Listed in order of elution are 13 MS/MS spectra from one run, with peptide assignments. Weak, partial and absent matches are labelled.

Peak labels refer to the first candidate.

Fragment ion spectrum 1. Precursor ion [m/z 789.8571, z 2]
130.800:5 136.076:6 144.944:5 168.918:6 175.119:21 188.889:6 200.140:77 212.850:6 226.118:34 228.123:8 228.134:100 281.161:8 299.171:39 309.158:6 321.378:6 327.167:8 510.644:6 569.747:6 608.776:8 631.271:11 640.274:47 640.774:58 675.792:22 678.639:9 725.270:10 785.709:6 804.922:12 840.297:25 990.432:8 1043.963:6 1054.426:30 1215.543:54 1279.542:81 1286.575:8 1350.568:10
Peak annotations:
y1: 175.119
y5: 725.270
y6: 840.297
y8: 1054.426
y10: 1279.542
y10(2+): 640.274
y11: 1350.568
y11(2+): 675.792
b2: 228.134
b3: 299.171
y8-CH4SO: 990.432
y10-CH4SO: 1215.543
y10-H2O(2+): 631.271
y11-CH4SO: 1286.575
b3-H2O: 281.161
a2: 200.140
int PQ: 226.118
int PQT-H2O: 309.158
int PQT: 327.167
y10(2+) M+1: 640.774
Best match: NIAPQTIDQM[Oxidation]C[Carbamidomethyl]DR at M+1
Confidence in the match: 99%
Calculated mass: 1576.6974 Da
Order not fixed by the main ion series: N1-I2, P4-Q5, T6-I7, Q9-D12

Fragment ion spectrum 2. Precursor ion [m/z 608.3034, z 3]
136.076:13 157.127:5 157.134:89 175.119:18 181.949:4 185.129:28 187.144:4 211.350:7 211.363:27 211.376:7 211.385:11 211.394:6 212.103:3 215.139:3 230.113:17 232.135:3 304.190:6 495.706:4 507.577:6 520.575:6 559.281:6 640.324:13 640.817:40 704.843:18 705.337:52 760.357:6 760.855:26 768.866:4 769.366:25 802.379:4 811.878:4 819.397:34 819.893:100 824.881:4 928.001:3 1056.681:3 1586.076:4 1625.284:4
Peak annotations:
y1: 175.119
y9(2+): 559.281
y10(2+): 640.817
y11(2+): 705.337
y12(2+): 769.366
y13(2+): 819.893
b2: 185.129
y12-H2O(2+): 760.357
y12-NH3(2+): 760.855
a2: 157.134
int IT-CO: 187.144
int TQ-H2O: 212.103
int IT: 215.139
int TQ: 230.113
Imm-Y: 136.076
Best match: AITQEYEQQ[Deamidated]ITDARR
Confidence in the match: 40%
Next best: AITQEYEQ[Deamidated]QITDARR (40%)

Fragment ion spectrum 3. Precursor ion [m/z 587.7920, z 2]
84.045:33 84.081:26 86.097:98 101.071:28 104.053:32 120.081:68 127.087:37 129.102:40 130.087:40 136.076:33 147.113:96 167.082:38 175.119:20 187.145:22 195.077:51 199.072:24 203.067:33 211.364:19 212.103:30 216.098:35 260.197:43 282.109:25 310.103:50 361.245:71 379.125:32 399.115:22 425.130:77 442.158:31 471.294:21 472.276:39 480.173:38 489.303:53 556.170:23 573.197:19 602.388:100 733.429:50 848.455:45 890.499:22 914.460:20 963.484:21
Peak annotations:
y1: 147.113
y2: 260.197
y3: 361.245
y4: 489.303
y5: 602.388
y6: 733.429
y7: 848.455
y8: 963.484
b2: 212.103
b4: 442.158
b5: 573.197
y1-H2O: 129.102
y1-NH3: 130.087
y4-H2O: 471.294
y4-NH3: 472.276
b2-NH3: 195.077
b3-NH3: 310.103
b4-NH3: 425.130
b5-NH3: 556.170
a1: 127.087
Imm-Q-NH3: 84.045
Imm-K-NH3: 84.081
Imm-L/I: 86.097
Imm-Q: 101.071
Imm-M: 104.053
Best match: [Delta:H(2)C(2)]-QGDDMLQTLK
Confidence in the match: 55%

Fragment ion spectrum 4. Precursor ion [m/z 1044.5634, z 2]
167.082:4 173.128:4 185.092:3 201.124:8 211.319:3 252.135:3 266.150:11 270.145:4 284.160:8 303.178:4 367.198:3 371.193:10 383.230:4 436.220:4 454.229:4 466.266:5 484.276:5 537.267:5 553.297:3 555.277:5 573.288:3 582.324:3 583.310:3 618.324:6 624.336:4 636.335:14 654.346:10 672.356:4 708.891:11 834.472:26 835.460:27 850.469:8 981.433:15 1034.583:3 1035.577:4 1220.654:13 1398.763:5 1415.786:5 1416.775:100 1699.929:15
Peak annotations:
y5: 624.336
y7: 834.472
y9: 1034.583
y10(2+): 582.324
y11: 1220.654
y13: 1416.775
y13(2+): 708.891
y16: 1699.929
y16(2+): 850.469
b2: 201.124
b6: 573.288
b7: 672.356
y13-H2O: 1398.763
b3-H2O: 270.145
b4-H2O: 371.193
b6-H2O: 555.277
b7-H2O: 654.346
a2: 173.128
int PS-H2O: 167.082
int PS: 185.092
int PSV-H2O: 266.150
int PSV: 284.160
int SVPV: 383.230
int PVGQ[Deamidated]TV: 583.310
Best match: VTSTPSVPVGQ[Deamidated]TVPLTTFQK
Confidence in the match: 75%

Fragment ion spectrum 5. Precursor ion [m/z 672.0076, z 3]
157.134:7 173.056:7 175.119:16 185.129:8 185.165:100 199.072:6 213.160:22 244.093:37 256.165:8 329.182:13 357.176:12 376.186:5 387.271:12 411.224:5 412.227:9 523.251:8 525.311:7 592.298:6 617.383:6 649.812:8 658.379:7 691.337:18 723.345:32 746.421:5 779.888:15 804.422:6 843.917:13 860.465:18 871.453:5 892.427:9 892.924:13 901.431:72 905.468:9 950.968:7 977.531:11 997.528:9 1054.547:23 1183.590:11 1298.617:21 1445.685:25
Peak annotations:
y1: 175.119
y3: 387.271
y5: 617.383
y6: 746.421
y7: 860.465
y8: 997.528
y9: 1054.547
y10: 1183.590
y10(2+): 592.298
y11: 1298.617
y11(2+): 649.812
y12: 1445.685
y12(2+): 723.345
y13(2+): 779.888
y15(2+): 843.917
y16(2+): 901.431
y17(2+): 950.968
b2: 213.160
y16-H2O(2+): 892.427
y16-NH3(2+): 892.924
a2: 185.165
int AI-CO: 157.134
int N[Deamidated]G: 173.056
int AI: 185.129
int NE: 244.093
int N[Deamidated]GAI: 357.176
int IFD: 376.186
Best match: LVN[Deamidated]GAIFDEGHNEMVLVR
Confidence in the match: 99%
Calculated mass: 2012.9990 Da
Order not fixed by the main ion series: G4-A5, M14-V15, L16-V17

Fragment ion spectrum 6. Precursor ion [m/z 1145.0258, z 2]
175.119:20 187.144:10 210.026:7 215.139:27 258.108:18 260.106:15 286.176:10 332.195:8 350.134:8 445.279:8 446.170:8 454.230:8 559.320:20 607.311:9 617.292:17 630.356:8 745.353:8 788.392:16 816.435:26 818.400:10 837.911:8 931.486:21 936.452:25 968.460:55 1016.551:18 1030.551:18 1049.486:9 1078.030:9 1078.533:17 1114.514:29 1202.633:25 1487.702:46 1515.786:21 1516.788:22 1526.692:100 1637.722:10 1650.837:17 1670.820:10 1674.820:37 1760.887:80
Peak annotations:
y4: 445.279
y5: 559.320
y7: 788.392
y9: 1114.514
y12: 1526.692
b2: 215.139
b3: 286.176
y13-NH3: 1637.722
b5-H2O: 454.230
b6-H2O: 617.292
b7-H2O: 745.353
a2: 187.144
int AEG: 258.108
int EGY: 350.134
Best match: TLAEGYQPWEYYNN[Deamidated]NANLK
Confidence in the match: 65%
Next best: TLAEGYQPWEYYN[Deamidated]NNANLK (20%)

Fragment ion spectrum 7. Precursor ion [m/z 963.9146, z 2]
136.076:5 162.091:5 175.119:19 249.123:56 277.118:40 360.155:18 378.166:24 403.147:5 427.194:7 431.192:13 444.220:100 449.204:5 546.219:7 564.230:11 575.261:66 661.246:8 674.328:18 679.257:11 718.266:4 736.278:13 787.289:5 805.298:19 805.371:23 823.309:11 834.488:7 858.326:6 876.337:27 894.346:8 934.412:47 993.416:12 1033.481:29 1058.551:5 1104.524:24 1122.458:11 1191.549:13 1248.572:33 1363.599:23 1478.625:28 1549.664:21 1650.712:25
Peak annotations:
y1: 175.119
y4: 444.220
y5: 575.261
y6: 674.328
y7: 805.371
y8: 934.412
y9: 1033.481
y10: 1104.524
y11: 1191.549
y12: 1248.572
y13: 1363.599
y14: 1478.625
y15: 1549.664
y16: 1650.712
b2: 277.118
b3: 378.166
b4: 449.204
b5: 564.230
b6: 679.257
b7: 736.278
b8: 823.309
b9: 894.346
b10: 993.416
b11: 1122.458
y4-NH3: 427.194
b3-H2O: 360.155
b4-H2O: 431.192
b5-H2O: 546.219
b6-H2O: 661.246
b7-H2O: 718.266
b8-H2O: 805.298
b9-H2O: 876.337
a2: 249.123
int TADD: 403.147
Imm-Y: 136.076
Best match: [Delta:H(2)C(2)]-SYTADDGSAVEMVMPGDR
Confidence in the match: 75%

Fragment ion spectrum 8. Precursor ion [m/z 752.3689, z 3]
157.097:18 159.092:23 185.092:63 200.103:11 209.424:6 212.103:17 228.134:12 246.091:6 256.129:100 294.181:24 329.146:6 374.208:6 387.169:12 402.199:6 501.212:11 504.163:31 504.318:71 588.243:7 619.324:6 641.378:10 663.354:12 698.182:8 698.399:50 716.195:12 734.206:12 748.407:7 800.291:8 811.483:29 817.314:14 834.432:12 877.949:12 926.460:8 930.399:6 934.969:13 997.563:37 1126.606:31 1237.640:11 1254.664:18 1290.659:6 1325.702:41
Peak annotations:
y2: 294.181
y4: 504.318
y5: 641.378
y6: 698.399
y7: 811.483
y8: 997.563
y9: 1126.606
y10: 1254.664
y11: 1325.702
y11(2+): 663.354
y13(2+): 748.407
y15(2+): 834.432
y16(2+): 877.949
y17(2+): 934.969
b2: 185.092
b3: 256.129
b4: 387.169
b5: 501.212
b6: 588.243
b9: 817.314
b10: 930.399
y10-NH3: 1237.640
y10-NH3(2+): 619.324
y17-NH3(2+): 926.460
b9-NH3: 800.291
a2: 157.097
a3: 228.134
int AQ: 200.103
int MN: 246.091
int AQE: 329.146
Imm-W: 159.092
Best match: [Delta:H(2)C(2)]-TGAMNSGDGIAQEWIGHPIFK
Confidence in the match: 90%
Calculated mass: 2254.0841 Da
Order not fixed by the main ion series: T1-G2, G7-D8, P18-I19, F20-K21

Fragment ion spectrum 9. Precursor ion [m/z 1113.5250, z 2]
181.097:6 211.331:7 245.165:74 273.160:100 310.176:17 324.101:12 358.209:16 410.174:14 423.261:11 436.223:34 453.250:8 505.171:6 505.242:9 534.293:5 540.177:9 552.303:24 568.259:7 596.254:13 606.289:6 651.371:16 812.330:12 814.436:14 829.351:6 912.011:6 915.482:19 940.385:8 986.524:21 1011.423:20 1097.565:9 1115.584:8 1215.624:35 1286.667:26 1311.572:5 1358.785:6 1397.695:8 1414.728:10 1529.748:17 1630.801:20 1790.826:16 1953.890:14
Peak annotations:
y2: 310.176
y3: 423.261
y4: 552.303
y5: 651.371
y6: 814.436
y7: 915.482
y8: 986.524
y10: 1215.624
y11: 1286.667
y12: 1414.728
y13: 1529.748
y14: 1630.801
y15: 1790.826
y16: 1953.890
b2: 273.160
b3: 436.223
b4: 596.254
b6: 812.330
b7: 940.385
b8: 1011.423
b11: 1311.572
y4-H2O: 534.293
y12-NH3: 1397.695
a2: 245.165
a4: 568.259
int YC[Carbamidomethyl]: 324.101
int C[Carbamidomethyl]TDQ: 505.171
int YC[Carbamidomethyl]TD: 540.177
Best match: [Delta:H(2)C(2)]-VFYC[Carbamidomethyl]TDQATQATYVELYK
Confidence in the match: 85%
Calculated mass: 2225.0351 Da
Order not fixed by the main ion series: V1-F2, T9-Q10, Y17-K18

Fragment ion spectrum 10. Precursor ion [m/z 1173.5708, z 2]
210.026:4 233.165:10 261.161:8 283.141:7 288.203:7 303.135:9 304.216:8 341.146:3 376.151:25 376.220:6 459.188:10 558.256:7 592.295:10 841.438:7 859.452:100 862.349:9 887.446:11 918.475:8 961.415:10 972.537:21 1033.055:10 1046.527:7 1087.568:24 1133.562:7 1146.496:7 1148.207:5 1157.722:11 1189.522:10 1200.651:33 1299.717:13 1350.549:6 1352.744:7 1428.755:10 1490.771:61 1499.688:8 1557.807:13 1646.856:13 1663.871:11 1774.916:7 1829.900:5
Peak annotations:
y3: 376.220
y5: 592.295
y8: 859.452
y9: 972.537
y10: 1087.568
y11: 1200.651
y12: 1299.717
y13: 1428.755
y14: 1557.807
b3: 283.141
b10: 1146.496
y8-H2O: 841.438
int PYD: 376.151
Best match: NAPYDT[Formyl]VEEVLDIPGLSETQK
Confidence in the match: 65%
Next best: [Formyl]-NAPYDTVEEVLDIPGLSETQK (20%)

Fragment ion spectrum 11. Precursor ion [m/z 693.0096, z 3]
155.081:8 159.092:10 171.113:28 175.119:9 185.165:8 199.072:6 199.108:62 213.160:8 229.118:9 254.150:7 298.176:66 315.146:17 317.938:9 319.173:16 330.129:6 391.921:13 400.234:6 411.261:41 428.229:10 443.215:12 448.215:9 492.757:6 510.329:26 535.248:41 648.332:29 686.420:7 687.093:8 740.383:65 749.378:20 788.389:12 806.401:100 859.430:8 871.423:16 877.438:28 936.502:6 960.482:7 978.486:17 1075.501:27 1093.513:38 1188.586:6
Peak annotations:
y1: 175.119
y3: 319.173
y4: 448.215
y5: 535.248
y6: 648.332
y7: 749.378
y8: 806.401
y9: 877.438
y10: 978.486
y11: 1093.513
b2: 199.108
b3: 298.176
b4: 411.261
b5: 510.329
b7: 740.383
b8: 871.423
y8-H2O: 788.389
y9-H2O: 859.430
y10-H2O: 960.482
y11-H2O: 1075.501
y12-H2O: 1188.586
a2: 171.113
int VL-CO: 185.165
int VL: 213.160
int ID: 229.118
int VDD: 330.129
int LVDD: 443.215
Best match: [Delta:H(2)C(2)]-TAVLVDDMIDTAGTLSEGSR
Confidence in the match: 90%
Calculated mass: 2076.0045 Da
Order not fixed by the main ion series: T1-A2, G18-S19

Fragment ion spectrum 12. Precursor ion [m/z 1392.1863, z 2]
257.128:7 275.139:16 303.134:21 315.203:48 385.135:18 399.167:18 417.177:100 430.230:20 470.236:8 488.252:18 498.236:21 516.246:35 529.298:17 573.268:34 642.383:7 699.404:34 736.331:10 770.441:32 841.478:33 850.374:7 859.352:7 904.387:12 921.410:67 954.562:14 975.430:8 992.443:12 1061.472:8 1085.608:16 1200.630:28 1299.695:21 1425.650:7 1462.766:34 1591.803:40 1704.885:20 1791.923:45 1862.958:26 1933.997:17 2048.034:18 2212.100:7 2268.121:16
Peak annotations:
y3: 315.203
y4: 430.230
y5: 529.298
y6: 642.383
y7: 699.404
y8: 770.441
y9: 841.478
y10: 954.562
y11: 1085.608
y12: 1200.630
y13: 1299.695
y14: 1462.766
y15: 1591.803
y16: 1704.885
y17: 1791.923
y18: 1862.958
y19: 1933.997
y20: 2048.034
y22: 2268.121
b2: 303.134
b3: 417.177
b4: 516.246
b5: 573.268
b6: 736.331
b7: 850.374
b8: 921.410
b9: 992.443
b3-H2O: 399.167
b4-H2O: 498.236
b8-NH3: 904.387
b9-NH3: 975.430
b10-H2O: 1061.472
a2: 275.139
a4: 488.252
Best match: [Delta:H(2)C(2)]-EFNVGYNAASLEYVDMLAAGIVDPAK
Confidence in the match: 90%
Calculated mass: 2782.3524 Da
Order not fixed by the main ion series: E1-F2, P24-K26

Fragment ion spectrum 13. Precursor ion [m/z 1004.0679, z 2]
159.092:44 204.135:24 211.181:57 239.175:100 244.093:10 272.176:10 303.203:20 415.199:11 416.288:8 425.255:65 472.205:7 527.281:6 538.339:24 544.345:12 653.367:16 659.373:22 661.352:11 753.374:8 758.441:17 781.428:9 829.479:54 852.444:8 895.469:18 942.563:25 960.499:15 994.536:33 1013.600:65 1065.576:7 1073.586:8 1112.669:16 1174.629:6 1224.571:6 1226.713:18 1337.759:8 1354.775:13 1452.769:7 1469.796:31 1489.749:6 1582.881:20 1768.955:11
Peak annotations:
y2: 204.135
y3: 303.203
y4: 416.288
y5: 544.345
y6: 659.373
y7: 758.441
y8: 829.479
y9: 942.563
y10: 1013.600
y11: 1112.669
y12: 1226.713
y13: 1354.775
y14: 1469.796
y15: 1582.881
y16: 1768.955
b2: 239.175
b3: 425.255
b4: 538.339
b5: 653.367
b6: 781.428
b7: 895.469
b8: 994.536
b9: 1065.576
y14-NH3: 1452.769
a2: 211.181
int DQ: 244.093
int WLD: 415.199
Imm-W: 159.092
Best match: [Delta:H(2)C(2)]-VLWLDQNVAIAVDQIVGK
Confidence in the match: 90%
Calculated mass: 2006.1201 Da
Order not fixed by the main ion series: V1-L2, G17-K18

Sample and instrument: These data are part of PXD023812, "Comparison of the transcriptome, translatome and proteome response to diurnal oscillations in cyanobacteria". This sample is of Synechocystis sp. PCC 6803 substr. GT-I origin. The study asks why oscillating transcription under day-night cycles does not translate into oscillating protein levels in cyanobacteria. Synechocystis sp. PCC 6803 was grown in a turbidostat photobioreactor under an artificial sinusoidal day-night light regime and sampled at five diurnal time points in duplicate. The runs are the shotgun proteomics layer of a transcriptome, translatome and proteome comparison. Protein digestion was performed with trypsin. Peptides were fragmented with HCD and the spectra were recorded on Q Exactive HF.